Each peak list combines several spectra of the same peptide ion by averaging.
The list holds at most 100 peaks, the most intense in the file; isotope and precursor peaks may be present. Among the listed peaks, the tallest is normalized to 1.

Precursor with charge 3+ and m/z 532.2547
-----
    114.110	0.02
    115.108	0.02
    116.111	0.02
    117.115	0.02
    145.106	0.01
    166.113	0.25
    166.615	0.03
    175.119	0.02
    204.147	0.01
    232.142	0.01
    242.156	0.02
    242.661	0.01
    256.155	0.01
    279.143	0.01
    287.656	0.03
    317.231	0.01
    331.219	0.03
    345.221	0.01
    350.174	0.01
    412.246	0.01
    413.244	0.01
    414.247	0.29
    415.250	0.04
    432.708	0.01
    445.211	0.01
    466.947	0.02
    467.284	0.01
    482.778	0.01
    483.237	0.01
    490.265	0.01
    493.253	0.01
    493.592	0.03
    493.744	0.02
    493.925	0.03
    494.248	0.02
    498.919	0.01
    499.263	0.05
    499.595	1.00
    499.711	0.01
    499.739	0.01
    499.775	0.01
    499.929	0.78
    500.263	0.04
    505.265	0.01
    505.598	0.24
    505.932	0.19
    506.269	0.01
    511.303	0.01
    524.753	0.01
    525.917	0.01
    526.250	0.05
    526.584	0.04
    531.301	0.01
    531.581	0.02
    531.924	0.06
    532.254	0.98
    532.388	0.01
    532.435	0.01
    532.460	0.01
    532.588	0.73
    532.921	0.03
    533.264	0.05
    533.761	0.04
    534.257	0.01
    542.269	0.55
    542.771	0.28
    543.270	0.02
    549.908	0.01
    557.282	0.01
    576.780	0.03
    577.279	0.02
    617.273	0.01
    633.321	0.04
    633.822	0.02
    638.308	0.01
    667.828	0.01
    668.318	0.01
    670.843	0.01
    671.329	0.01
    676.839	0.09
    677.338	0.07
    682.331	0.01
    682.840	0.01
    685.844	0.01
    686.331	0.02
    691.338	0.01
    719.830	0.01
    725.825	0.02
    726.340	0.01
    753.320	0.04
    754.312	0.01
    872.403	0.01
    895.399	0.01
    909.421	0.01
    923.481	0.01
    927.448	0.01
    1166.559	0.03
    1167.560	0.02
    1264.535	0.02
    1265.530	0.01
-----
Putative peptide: [+144.1021]-SLS[+79.9663]PPWEQDRR
Match confidence: high
Mods: an iTRAQ 4-plex tag on the N-terminus and phosphorylation on S3
Explained intensity: 59%
Cleavages seen: 6 of 10
Source protein: Melanoma inhibitory activity protein 2 (Mia2, Q91ZV0)
Location: 1188-1198
Order not shown by the fragments: L2-S3, P5-E7, Q8-D9
Annotation: 175.119 y1; 331.219 y2; 166.113 y2²⁺; 287.656 y4²⁺; 493.744 y7²⁺; 542.269 y8²⁺; 232.142 b1; 1264.535 b9; 557.282 y4-NH3; 279.143 y4-NH3²⁺; 872.403 y6-NH3; 576.780 y9-H3PO4²⁺; 633.321 y10-H3PO4²⁺; 414.247 b3-H3PO4; 511.303 b4-H3PO4; 923.481 b7-H3PO4; 1166.559 b9-H3PO4; 204.147 a1; 317.231 a2; 499.595 p-H3PO4³⁺; 526.250 p-H2O³⁺; 532.254 p³⁺; 753.320 internal-PPWEQD; 145.106 tag ion; 114.110 reporter; 115.108 reporter; 116.111 reporter; 117.115 reporter; 166.615 y2²⁺ M+1; 415.250 b3-H3PO4 M+1; 494.248 y7²⁺ M+1; 526.584 p-H2O³⁺ M+1; 542.771 y8²⁺ M+1; 543.270 y8²⁺ M+2; 577.279 y9-H3PO4²⁺ M+1; 633.822 y10-H3PO4²⁺ M+1; 754.312 internal-PPWEQD M+1; 1167.560 b9-H3PO4 M+1; 1265.530 b9 M+1

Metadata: This sample is of Mus musculus origin. Fragmentation technique: HCD.